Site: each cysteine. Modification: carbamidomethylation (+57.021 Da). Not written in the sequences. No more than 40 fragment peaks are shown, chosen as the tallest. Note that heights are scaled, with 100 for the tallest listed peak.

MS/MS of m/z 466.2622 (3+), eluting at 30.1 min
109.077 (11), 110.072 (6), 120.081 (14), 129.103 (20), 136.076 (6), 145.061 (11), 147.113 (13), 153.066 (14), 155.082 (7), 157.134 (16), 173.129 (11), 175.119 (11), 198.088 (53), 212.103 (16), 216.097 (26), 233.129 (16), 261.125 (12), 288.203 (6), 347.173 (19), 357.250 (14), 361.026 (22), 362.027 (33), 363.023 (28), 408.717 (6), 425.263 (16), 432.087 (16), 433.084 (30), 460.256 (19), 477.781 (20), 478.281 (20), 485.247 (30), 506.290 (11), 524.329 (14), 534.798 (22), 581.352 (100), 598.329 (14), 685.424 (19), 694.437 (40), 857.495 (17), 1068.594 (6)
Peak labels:
- 581.35: y(5)
- 198.09: b(3)-H2O
- 694.44: y(6)
- 216.10: b(3)
- 534.80: y(10)++
- 478.28: y(8)++ 13C
- 477.78: y(8)++
- 460.26: p-H2O+++
- 857.50: y(7)
- 233.13: int PY-CO
- 425.26: y(3)
- 212.10: int GGP
- 524.33: y(4)
- 261.13: int PY
- 145.06: b(2)
- 506.29: y(9)++
- 175.12: y(1)
- 155.08: int GP
- 136.08: immonium Y
- 1068.59: y(10)
- 110.07: immonium H
- 288.20: y(2)
Matches:
  GSALGGPYLGVHLR, 99%
Monoisotopic mass: 1395.7623 Da; Protein: GDP-fucose protein O-fucosyltransferase 2 (POFUT2, Q9Y2G5)

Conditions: Source organism: Homo sapiens. Sample details: run type: fraction series; strain: Hep3B; material: cells; health: hepatocellular carcinoma; method: Q Exactive, data-dependent LC-MS/MS; fraction: fraction 13. Spectra were acquired by HCD fragmentation.